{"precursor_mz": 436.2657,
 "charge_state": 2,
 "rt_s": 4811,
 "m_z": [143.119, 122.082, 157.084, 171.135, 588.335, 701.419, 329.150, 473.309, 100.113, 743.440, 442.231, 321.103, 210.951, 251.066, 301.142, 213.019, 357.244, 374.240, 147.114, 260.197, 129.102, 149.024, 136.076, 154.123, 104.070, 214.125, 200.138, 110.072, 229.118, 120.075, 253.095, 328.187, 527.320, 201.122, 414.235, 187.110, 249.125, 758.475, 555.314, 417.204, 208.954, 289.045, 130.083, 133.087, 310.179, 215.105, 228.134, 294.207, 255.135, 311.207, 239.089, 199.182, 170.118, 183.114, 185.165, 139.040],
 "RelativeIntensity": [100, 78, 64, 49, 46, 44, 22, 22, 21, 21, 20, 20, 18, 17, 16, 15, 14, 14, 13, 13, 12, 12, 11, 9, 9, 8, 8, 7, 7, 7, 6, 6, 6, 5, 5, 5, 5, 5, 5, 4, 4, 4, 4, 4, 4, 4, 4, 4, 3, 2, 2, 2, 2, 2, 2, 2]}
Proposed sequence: GLLDVNIK - 0.99
Modifications: none | Explained intensity: 35% | Cleavages seen: 6 of 7 | Observed mass: 870.517 Da | Order not shown by the fragments: G1-L2
Fragment ions: 143.119 (a2); 588.335 (y5); 701.419 (y6); 473.309 (y4); 442.231 (int. LDVN); 374.240 (y3); 147.114 (y1); 260.197 (y2); 129.102 (y1-H2O); 328.187 (int. LDV)

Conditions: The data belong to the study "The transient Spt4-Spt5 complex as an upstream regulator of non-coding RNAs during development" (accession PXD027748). Origin (species): Paramecium tetraurelia. Recorded for this sample: material: whole-cell extract; time: beginning of sexual cycle (meiosis); medium: WGP medium, then starved; extract: anti-FLAG immunoprecipitate. Peptides were generated by digestion with trypsin. The spectra were recorded on Q Exactive.